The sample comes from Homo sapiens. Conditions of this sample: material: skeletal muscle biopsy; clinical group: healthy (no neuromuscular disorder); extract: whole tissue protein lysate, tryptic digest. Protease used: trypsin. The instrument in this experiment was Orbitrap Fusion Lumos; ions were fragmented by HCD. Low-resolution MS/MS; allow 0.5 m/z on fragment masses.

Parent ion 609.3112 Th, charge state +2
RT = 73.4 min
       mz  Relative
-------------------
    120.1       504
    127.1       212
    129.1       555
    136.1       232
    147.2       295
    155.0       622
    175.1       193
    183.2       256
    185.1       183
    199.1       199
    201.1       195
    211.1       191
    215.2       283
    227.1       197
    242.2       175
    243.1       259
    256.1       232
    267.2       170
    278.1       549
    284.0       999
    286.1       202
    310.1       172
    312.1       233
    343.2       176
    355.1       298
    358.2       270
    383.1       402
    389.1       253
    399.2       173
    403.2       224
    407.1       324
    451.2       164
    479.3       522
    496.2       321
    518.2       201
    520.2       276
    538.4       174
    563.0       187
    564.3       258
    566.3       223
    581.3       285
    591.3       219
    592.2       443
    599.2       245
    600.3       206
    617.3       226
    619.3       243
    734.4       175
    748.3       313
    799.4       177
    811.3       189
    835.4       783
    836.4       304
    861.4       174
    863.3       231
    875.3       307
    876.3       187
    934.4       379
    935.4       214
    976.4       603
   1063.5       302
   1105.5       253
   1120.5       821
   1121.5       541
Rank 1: PGEVTDVIEMK
Assignment confidence: near certain
PTMs: none
Monoisotopic mass: 1216.6009 Da
Mass error: +5.7 ppm
Bonds covered: 10 of 10
Source protein: Titin (TTN, Q8WZ42)
Species: Homo sapiens
Measured neutral mass: 1216.608 Da
Peptide ends: one end was not made by the enzyme
Order not shown by the fragments: none
Matched peaks:
284.0: b3
1120.5: y10
835.4: y7
155.0: b2
129.1: y1-18
278.1: y2
1121.5: y10 isotope
383.1: b4
934.4: y8
407.1: y3
836.4: y7 isotope
1063.5: y9
355.1: a4
147.2: y1
581.3: b6-18
520.2: y4
389.1: y3-18
599.2: b6
619.3: y5
256.1: a3
935.4: y8 isotope
127.1: a2
811.3: b8
734.4: y6
310.1: y5^2